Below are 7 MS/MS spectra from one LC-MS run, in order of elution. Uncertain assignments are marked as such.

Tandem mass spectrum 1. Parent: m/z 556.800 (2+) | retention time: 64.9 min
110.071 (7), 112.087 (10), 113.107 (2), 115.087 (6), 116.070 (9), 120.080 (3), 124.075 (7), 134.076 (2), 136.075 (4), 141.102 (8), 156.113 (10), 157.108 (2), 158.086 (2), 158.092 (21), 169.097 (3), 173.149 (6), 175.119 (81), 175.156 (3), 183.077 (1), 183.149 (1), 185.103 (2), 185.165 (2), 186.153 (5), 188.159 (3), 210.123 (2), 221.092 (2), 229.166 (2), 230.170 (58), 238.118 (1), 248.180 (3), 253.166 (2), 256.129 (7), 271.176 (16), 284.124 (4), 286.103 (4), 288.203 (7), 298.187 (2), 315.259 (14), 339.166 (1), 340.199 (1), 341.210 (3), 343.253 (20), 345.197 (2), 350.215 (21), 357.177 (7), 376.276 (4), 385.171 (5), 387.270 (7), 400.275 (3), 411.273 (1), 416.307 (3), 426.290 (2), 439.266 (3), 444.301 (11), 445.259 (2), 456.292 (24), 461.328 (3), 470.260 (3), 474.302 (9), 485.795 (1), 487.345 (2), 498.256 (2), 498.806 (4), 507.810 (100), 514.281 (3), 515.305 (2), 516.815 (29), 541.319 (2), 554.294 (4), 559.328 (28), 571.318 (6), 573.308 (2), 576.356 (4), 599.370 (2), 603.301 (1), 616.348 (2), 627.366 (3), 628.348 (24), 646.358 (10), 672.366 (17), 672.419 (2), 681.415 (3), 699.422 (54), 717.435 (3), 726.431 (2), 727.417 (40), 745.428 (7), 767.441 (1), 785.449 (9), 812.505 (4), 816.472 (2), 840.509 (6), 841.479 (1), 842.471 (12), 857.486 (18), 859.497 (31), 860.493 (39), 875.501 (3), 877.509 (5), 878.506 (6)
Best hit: (tmt)-LTDS(ph)VLR 99%
Theoretical neutral mass: 1111.5841 Da; Protein's organism: Homo sapiens
Explained peaks: Imm-R-17 112.09 | y1-18 157.11 | y1-17 158.09 | y1 175.12 | tag ion 230.17 | y2-17 271.18 | y2 288.20 | a1 315.26 | b1 343.25 | y3 387.27 | a2 416.31 | b2-18 426.29 | b2 444.30 | y4-98 456.29 | p-98(2+) 507.81 | b3-18 541.32 | b3 559.33 | y5-98 571.32 | b4-98 628.35 | y6-98 672.37 | b5-98 727.42 | b6-98 840.51

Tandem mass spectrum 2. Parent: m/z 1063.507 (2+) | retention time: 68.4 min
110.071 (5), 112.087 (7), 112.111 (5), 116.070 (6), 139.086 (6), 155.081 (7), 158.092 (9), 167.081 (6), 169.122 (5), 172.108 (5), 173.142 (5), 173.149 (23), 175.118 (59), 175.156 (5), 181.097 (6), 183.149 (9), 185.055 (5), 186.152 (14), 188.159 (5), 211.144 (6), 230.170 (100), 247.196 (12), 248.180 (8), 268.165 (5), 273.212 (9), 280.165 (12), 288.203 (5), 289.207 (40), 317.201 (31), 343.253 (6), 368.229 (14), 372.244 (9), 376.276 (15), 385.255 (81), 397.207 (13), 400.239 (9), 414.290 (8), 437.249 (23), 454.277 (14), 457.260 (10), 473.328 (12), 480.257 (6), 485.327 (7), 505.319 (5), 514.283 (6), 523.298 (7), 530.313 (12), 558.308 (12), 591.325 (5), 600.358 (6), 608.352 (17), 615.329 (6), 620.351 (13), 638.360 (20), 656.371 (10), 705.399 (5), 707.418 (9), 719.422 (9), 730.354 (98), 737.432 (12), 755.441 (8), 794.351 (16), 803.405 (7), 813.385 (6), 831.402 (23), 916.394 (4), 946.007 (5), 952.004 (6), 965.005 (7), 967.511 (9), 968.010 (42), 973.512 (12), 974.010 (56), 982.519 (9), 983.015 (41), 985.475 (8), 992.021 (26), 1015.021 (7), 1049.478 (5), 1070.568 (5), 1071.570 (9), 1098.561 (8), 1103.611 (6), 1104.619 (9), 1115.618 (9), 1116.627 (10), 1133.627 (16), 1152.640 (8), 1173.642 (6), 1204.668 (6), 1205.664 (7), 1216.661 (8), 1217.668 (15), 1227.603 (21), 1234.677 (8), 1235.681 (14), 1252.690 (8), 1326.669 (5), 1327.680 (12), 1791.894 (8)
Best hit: (tmt)-SM(ox)GTGDTPGLEVPSS(ph)PLR 95%
Theoretical neutral mass: 2124.9965 Da; Protein's organism: Homo sapiens
Explained peaks: Imm-R-17 112.09 | y1-17 158.09 | y1 175.12 | tag ion 230.17 | internal-PGL 268.17 | y2 288.20 | a1 289.21 | b1 317.20 | y3-17 368.23 | y3 385.26 | internal-PGLE 397.21 | b2-64 400.24 | y4-98 454.28 | b3-64 457.26 | b4-64 558.31 | b5-64 615.33 | y6-98 638.36 | b6-64 730.35 | y7-98 737.43 | b6 794.35 | b7-64 831.40 | b9-64 985.48 | b9 1049.48 | b10-64 1098.56 | y11-98 1133.63 | b11-64 1227.60 | y12-98 1234.68 | b12-64 1326.67

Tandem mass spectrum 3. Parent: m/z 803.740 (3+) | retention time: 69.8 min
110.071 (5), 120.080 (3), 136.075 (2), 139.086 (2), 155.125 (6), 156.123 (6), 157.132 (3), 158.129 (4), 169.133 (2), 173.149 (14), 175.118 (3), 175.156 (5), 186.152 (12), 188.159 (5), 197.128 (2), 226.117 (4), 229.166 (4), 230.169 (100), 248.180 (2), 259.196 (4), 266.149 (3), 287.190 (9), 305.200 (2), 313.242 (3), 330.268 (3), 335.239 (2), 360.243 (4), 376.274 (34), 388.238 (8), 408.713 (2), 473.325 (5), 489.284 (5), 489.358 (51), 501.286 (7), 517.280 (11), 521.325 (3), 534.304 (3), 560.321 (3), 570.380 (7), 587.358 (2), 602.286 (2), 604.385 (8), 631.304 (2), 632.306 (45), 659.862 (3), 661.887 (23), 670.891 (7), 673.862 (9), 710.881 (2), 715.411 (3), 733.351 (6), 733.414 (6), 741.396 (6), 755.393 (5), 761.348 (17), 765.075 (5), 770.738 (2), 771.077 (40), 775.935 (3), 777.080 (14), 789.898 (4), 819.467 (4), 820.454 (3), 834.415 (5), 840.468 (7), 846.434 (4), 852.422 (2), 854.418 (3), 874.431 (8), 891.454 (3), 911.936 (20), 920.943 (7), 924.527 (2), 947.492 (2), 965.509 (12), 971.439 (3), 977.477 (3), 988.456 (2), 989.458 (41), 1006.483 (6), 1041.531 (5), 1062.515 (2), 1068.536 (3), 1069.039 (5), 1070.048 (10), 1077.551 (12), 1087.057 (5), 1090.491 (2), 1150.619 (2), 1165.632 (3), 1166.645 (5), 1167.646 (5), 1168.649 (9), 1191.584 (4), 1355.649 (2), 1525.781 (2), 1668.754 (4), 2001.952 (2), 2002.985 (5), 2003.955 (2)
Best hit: (tmt)-GTEDELDK(tmt)YS(ph)EDLK(tmt) 99%
Theoretical neutral mass: 2408.1969 Da; Protein's organism: Homo sapiens
Explained peaks: Imm-Y 136.08 | tag ion 230.17 | a1 259.20 | b1 287.19 | a2 360.24 | y1 376.27 | b2 388.24 | a3 489.28 | y2 489.36 | b3 517.28 | internal-K(tmt)Y 521.33 | y3-17 587.36 | y3 604.39 | b4 632.31 | y7-98(2+) 661.89 | b8(2+) 673.86 | y7(2+) 710.88 | y4-18 715.41 | a5 733.35 | b9(2+) 755.39 | b5 761.35 | p-98(3+) 771.08 | y9-98(2+) 775.94 | b10-98(2+) 789.90 | y10-98(2+) 840.47 | a6 846.43 | b11-98(2+) 854.42 | b6 874.43 | b12-98(2+) 911.94 | y6-98 965.51 | b7 989.46 | y12-18 2003.96

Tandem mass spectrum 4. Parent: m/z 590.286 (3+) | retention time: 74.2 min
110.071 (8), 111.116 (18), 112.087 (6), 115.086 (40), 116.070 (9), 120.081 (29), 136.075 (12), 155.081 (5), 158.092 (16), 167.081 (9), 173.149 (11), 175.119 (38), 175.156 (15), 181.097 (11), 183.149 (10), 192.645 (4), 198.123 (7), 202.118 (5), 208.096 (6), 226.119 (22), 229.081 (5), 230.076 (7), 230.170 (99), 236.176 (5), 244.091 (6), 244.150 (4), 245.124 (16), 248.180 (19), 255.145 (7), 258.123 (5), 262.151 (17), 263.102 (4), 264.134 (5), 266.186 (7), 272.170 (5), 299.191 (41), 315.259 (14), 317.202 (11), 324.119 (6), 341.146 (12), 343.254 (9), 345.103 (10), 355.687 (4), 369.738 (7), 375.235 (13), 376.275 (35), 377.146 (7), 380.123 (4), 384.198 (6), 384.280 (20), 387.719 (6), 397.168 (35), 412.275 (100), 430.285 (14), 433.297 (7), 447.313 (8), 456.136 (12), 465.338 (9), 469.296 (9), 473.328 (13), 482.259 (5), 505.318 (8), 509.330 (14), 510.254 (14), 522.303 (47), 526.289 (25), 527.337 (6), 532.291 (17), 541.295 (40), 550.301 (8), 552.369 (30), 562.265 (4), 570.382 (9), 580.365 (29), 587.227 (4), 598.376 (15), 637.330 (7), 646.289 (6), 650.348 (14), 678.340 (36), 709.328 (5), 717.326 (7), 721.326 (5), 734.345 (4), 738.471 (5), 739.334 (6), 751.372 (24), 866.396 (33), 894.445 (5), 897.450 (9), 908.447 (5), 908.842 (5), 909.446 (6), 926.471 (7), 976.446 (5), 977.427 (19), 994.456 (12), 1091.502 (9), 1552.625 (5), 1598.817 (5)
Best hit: (tmt)-S(ph)LPAPQDNDFLSR 99%
Theoretical neutral mass: 1767.8396 Da; Protein's organism: Homo sapiens
Explained peaks: Imm-R-17 112.09 | Imm-F 120.08 | y1-17 158.09 | y1 175.12 | tag ion 230.17 | y2-17 245.12 | y2 262.15 | internal-PQD 341.15 | internal-DND 345.10 | y3 375.24 | internal-NDF 377.15 | b1 397.17 | b2-98 412.28 | a2 482.26 | b3-98 509.33 | b2 510.25 | y4 522.30 | b4-98 580.37 | y5 637.33 | a4 650.35 | b4 678.34 | y6-17 734.35 | y6 751.37 | y7 866.40 | y8-18 976.45 | y8-17 977.43 | y8 994.46 | y9 1091.50

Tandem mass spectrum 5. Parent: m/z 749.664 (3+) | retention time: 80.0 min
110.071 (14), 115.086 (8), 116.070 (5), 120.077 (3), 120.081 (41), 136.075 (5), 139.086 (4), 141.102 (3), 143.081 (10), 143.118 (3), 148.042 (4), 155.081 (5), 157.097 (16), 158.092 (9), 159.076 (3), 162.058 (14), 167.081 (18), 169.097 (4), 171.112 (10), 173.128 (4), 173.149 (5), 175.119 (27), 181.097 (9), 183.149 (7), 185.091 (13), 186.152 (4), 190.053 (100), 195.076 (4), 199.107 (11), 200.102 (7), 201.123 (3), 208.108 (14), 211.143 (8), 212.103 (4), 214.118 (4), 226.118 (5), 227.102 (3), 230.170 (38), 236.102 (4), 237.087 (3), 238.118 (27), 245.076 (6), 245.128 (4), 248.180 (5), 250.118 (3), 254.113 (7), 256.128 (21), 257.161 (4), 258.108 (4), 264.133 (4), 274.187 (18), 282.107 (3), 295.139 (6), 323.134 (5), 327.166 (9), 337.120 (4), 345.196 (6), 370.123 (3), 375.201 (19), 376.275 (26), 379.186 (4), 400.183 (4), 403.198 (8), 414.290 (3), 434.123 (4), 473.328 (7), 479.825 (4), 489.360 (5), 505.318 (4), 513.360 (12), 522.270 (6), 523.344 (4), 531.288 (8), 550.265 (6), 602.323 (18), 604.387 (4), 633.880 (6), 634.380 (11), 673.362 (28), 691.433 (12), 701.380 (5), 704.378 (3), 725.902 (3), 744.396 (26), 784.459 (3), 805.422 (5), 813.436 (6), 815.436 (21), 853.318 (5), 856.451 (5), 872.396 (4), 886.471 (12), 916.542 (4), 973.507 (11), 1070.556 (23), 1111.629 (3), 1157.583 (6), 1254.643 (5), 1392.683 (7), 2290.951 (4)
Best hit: (ac)-M(ox)FPTGFSS(ph)PSPSAAAAAQEVR 60%; or (ac)-M(ox)FPTGFS(ph)SPSPSAAAAAQEVR 30%; or (ac)-M(ox)FPT(ph)GFSSPSPSAAAAAQEVR 10%
Protein's organism: Homo sapiens
Explained peaks, taking the likeliest candidate: Imm-F 120.08 | y1-17 158.09 | a1 162.06 | y1 175.12 | b1 190.05 | internal-AAA 214.12 | internal-PTG-18 238.12 | internal-PTG 256.13 | y2-17 257.16 | y2 274.19 | internal-PSAA 327.17 | b2 337.12 | internal-AAQE 400.18 | internal-FPTG 403.20 | y4 531.29 | y5 602.32 | y6 673.36 | y7 744.40 | y8 815.44 | y9 886.47 | y10 973.51 | y11 1070.56 | y12 1157.58 | y13 1254.64

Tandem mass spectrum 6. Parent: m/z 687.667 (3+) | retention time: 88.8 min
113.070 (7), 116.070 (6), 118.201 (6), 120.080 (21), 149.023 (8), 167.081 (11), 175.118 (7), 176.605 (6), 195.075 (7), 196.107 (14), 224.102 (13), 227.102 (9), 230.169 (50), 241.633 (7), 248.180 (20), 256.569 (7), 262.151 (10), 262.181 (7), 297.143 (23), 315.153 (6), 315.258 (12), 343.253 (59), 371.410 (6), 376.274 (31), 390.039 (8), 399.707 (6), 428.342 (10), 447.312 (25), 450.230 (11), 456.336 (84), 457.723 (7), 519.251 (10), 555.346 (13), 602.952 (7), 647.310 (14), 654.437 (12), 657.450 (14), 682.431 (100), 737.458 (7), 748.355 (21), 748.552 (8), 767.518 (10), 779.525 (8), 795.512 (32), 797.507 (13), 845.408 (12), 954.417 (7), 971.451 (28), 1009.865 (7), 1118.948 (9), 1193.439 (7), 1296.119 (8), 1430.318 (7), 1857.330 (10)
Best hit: (tmt)-IIPELVGS(ph)PTQS(ph)TSSR 90%
Theoretical neutral mass: 2059.9795 Da; Protein's organism: Homo sapiens
Explained peaks: y1 175.12 | internal-PE 227.10 | tag ion 230.17 | y2 262.15 | a1 315.26 | b1 343.25 | a2 428.34 | y4 450.23 | b2 456.34 | y5-98 519.25 | y6-98 647.31 | a4 654.44 | b4 682.43 | y7-98 748.36 | a5 767.52 | b5 795.51 | y8-98 845.41

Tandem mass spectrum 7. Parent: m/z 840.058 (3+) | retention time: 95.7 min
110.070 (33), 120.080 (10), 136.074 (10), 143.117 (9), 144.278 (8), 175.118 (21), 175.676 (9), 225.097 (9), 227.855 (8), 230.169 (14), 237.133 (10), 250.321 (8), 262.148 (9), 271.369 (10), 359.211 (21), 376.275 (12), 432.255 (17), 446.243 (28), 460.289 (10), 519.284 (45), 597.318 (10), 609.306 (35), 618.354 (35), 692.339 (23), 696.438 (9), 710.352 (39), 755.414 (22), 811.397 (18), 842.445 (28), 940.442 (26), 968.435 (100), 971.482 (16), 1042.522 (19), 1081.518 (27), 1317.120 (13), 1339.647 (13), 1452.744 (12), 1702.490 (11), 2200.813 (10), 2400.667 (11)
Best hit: (tmt)-ESYTEEIVS(ph)EAESHVSGISR 99%
Theoretical neutral mass: 2517.1475 Da; Protein's organism: Homo sapiens
Explained peaks: Imm-H 110.07 | Imm-Y 136.07 | y1 175.12 | internal-SH 225.10 | tag ion 230.17 | internal-HV 237.13 | y2 262.15 | b1 359.21 | y4 432.26 | b2 446.24 | y5 519.28 | b3 609.31 | y6 618.35 | b4-18 692.34 | b4 710.35 | y7 755.41 | y8 842.45 | a6 940.44 | b6 968.44 | y9 971.48 | y10 1042.52 | b7 1081.52 | y13-98 1339.65 | y14-98 1452.74

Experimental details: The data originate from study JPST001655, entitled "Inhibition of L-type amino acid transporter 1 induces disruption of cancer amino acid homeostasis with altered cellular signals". Biological source: Homo sapiens. Experimental condition: material: biliary tract cancer cells; strain: KKU-100; time: 15 min; extract: Fe(III)-IMAC phosphopeptide enrichment. Proteins were digested with trypsin. Recorded on Q Exactive.